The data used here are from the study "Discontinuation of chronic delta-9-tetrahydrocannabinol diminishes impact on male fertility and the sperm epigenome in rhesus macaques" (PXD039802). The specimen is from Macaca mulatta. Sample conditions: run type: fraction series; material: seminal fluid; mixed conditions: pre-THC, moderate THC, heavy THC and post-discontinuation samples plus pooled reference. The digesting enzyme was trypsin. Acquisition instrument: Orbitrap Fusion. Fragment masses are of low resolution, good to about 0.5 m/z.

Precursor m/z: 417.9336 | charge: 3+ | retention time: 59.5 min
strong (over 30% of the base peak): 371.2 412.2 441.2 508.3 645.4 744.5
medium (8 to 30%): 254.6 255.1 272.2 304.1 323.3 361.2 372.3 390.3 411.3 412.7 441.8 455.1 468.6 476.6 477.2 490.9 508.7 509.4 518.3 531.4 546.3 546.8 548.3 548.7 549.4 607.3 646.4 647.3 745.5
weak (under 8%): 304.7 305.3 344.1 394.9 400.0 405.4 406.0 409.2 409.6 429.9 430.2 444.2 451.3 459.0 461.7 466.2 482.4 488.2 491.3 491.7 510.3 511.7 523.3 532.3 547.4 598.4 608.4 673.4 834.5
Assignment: [TMTpro]-ILNVHVPR
Confidence: almost certain
Molecular formula: C51[13C]7H99N15[15N]2O13; Calculated mass: 1250.7784 Da; Explained intensity: 61%; Bond coverage: 6 of 7; Precursor neutral mass: 1250.779 Da; Order not shown by the fragments: P7-R8
Identified fragments:
y4 2+: 254.6
y2: 272.2
y5 2+: 304.1
y6 2+: 361.2
y3: 371.2
y3 13C: 372.3
a1: 390.3
precursor-H2O 3+: 412.2
b5 2+: 441.2
b6 2+: 490.9
y4: 508.3
b2: 531.4
b2 13C: 532.3
y5: 607.3
y5 13C: 608.4
b3: 645.4
b3 13C: 646.4
b4: 744.5
b4 13C: 745.5
y7: 834.5